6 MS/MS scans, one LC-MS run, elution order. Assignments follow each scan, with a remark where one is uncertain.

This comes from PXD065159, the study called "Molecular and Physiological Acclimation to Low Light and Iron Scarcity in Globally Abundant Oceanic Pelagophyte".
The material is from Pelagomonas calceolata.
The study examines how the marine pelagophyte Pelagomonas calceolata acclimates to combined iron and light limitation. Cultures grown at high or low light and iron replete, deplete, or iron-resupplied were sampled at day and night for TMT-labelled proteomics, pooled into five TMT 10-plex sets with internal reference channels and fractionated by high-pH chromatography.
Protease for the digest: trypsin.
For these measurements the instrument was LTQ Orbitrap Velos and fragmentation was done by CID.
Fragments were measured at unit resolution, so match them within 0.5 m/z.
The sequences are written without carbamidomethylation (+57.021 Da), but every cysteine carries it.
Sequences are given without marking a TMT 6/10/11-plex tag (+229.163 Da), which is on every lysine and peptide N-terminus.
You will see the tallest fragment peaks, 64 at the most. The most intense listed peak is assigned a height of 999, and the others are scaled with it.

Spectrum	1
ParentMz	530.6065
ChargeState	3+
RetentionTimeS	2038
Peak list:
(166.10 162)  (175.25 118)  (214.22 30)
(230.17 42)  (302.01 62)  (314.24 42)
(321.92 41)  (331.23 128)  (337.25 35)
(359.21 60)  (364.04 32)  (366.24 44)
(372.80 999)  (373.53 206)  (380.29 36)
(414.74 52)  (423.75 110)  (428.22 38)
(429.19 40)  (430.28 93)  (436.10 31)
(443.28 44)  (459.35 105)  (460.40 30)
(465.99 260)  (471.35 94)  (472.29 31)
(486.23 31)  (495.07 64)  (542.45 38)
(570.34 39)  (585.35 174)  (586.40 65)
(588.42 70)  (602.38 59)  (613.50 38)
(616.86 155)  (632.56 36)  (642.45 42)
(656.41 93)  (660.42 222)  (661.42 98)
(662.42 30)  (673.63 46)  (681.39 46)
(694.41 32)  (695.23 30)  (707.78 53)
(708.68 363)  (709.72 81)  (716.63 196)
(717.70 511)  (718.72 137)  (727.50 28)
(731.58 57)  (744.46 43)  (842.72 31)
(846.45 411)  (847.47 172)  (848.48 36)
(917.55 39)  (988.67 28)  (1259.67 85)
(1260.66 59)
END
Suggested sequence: EATEADAAAAERR (confident)
Assigned peaks: y2(2+) = 166.10, y1 = 175.25, y2-NH3 = 314.24, y2 = 331.23, y6(2+) = 337.25, b1 = 359.21, y7(2+) = 372.80, b6-H2O(2+) = 414.74, b6(2+) = 423.75, b2 or y8(2+) = 430.28, y3-NH3 = 443.28, b7(2+) = 459.35, y9(2+) = 465.99, y5-NH3 = 585.35, y5-NH3 13C = 586.40, y5 = 602.38, b4-H2O = 642.45, y6-NH3 = 656.41, b4 = 660.42, b4 13C = 661.42, b12(2+) = 708.68, b5 = 731.58, y7 = 744.46, b6 = 846.45, b6 13C = 847.47, b7 = 917.55, b8 = 988.67, b11 = 1259.67, b11 13C = 1260.66

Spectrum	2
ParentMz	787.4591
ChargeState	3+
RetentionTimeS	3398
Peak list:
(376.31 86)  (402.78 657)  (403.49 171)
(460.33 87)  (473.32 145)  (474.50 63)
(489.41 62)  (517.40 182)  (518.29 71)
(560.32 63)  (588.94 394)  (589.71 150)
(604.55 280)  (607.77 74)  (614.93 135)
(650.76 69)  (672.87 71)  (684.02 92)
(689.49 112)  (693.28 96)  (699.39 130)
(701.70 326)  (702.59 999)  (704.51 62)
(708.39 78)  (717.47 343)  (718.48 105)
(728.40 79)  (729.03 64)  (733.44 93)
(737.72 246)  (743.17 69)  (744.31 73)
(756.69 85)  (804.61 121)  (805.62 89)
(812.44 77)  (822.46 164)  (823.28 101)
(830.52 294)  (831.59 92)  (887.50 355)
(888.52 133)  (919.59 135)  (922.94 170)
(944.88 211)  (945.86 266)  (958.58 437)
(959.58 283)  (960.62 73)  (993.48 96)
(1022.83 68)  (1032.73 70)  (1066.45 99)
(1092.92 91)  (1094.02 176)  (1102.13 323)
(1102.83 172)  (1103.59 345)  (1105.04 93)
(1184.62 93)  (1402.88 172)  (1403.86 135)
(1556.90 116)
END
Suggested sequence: SAESILGAPEGSLDAKK (confident)
Assigned peaks: y1 = 376.31, y3(2+) = 402.78, y4(2+) = 460.33, a3 = 489.41, b3 = 517.40, b3 13C = 518.29, y6(2+) = 560.32, y7(2+) = 588.94, a5 = 689.49, b5-H2O = 699.39, y9(2+) = 701.70, b5 = 717.47, b5 13C = 718.48, y10-H2O(2+) = 728.40, y2 = 733.44, y10(2+) = 737.72, y3 = 804.61, b6-H2O = 812.44, y12(2+) = 822.46, b6 = 830.52, b6 13C = 831.59, b7 = 887.50, b7 13C = 888.52, y4 = 919.59, y14(2+) = 922.94, b8 = 958.58, b8 13C = 959.58, b16(2+) = 993.48, y16(2+) = 1022.83, y5 = 1032.73, b10 = 1184.62, y9 = 1402.88, y9 13C = 1403.86, b14 = 1556.90

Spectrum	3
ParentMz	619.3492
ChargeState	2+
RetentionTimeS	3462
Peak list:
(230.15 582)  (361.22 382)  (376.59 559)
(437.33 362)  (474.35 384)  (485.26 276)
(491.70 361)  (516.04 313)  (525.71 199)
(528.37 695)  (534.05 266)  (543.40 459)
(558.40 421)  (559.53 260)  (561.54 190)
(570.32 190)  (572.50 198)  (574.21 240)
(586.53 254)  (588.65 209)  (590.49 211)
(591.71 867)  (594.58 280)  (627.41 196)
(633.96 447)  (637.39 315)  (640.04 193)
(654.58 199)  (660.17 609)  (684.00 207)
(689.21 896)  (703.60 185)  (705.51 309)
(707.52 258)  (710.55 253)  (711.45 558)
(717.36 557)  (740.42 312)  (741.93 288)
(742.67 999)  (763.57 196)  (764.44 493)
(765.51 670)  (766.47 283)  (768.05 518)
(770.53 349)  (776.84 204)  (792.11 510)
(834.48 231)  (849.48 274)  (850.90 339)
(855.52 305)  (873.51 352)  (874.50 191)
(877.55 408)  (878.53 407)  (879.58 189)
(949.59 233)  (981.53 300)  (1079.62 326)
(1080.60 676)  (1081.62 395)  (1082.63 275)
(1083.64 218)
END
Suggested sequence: MLYQLANR (probable)
Assigned peaks: b1 = 361.22, b2 = 474.35, b3 = 637.39, y6 = 764.44, b4 = 765.51, b4 13C = 766.47, y7 = 877.55, b6 = 949.59

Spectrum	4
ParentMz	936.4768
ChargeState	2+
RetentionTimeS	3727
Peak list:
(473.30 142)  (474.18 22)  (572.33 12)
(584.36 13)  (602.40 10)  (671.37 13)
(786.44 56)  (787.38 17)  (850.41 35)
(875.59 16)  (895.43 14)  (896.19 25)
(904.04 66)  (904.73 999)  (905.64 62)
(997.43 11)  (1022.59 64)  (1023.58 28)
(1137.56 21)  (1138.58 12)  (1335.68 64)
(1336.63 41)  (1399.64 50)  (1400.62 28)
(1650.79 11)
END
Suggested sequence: M[+15.9949]QMVDFCLEPK (possible); alternatively MQM[+15.9949]VDFCLEPK (unlikely)
These differ only in where the modification sits.
Assigned peaks, taking the likeliest candidate: y2 = 473.30, y2 13C = 474.18, y3-H2O = 584.36, y3 = 602.40, b5 = 850.41, b6 = 997.43, y6 = 1022.59, y6 13C = 1023.58, y7 = 1137.56, y7 13C = 1138.58, b9 = 1399.64, b9 13C = 1400.62

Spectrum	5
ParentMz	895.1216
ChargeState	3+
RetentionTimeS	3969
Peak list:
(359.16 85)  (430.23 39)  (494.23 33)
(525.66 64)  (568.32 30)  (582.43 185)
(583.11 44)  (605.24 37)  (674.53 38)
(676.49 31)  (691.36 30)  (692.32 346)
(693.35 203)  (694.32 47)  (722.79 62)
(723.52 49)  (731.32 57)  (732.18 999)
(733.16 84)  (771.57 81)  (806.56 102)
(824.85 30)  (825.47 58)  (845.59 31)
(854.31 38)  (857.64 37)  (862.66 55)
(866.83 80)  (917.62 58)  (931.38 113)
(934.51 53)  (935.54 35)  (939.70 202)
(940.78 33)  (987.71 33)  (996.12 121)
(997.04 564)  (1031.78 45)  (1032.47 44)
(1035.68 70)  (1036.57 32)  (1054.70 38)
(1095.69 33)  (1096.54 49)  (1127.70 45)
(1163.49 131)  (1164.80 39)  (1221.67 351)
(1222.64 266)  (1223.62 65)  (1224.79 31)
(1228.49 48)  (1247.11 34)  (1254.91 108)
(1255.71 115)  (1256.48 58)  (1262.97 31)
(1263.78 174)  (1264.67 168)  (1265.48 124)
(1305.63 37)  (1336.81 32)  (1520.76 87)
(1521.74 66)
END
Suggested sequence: EAFDKNPSDWTQIAQGFDR (confident)
Assigned peaks: b1 = 359.16, b2 = 430.23, y4 = 494.23, b6(2+) = 582.43, b4 = 692.32, b9(2+) = 732.18, y7 = 806.56, y8 = 934.51, y8 13C = 935.54, b12(2+) = 939.70, b13(2+) = 996.12, y9 = 1035.68, y9 13C = 1036.57, b15(2+) = 1095.69, y17(2+) = 1127.70, y18(2+) or b6 = 1163.49, y10 = 1221.67, y10 13C = 1222.64, b18(2+) = 1254.91, y11 = 1336.81, y13 = 1520.76, y13 13C = 1521.74

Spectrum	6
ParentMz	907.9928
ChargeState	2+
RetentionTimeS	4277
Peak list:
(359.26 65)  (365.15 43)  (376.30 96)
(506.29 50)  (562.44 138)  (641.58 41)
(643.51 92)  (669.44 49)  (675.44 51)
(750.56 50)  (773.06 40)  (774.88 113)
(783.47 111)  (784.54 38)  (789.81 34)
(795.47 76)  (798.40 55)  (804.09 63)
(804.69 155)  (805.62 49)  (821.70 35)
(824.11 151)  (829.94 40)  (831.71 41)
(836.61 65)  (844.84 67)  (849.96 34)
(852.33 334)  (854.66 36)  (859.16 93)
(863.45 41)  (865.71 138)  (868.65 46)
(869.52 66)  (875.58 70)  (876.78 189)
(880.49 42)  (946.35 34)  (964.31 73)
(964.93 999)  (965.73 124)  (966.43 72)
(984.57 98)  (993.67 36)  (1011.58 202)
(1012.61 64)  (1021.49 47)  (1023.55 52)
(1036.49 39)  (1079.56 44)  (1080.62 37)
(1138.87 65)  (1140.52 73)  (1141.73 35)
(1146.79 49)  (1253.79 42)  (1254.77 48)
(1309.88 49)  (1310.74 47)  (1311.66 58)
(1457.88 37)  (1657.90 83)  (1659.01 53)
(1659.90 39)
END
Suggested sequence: EFYNIDEIWK (confident)
Assigned peaks: b1 = 359.26, y1 = 376.30, b2 = 506.29, y2 = 562.44, b3 = 669.44, y3 = 675.44, b4 = 783.47, b4 13C = 784.54, y4 = 804.69, y4 13C = 805.62, b6-H2O = 993.67, b6 = 1011.58, b6 13C = 1012.61, b7 = 1140.52, y7 = 1146.79, b8 = 1253.79, y8 = 1309.88, y8 13C = 1310.74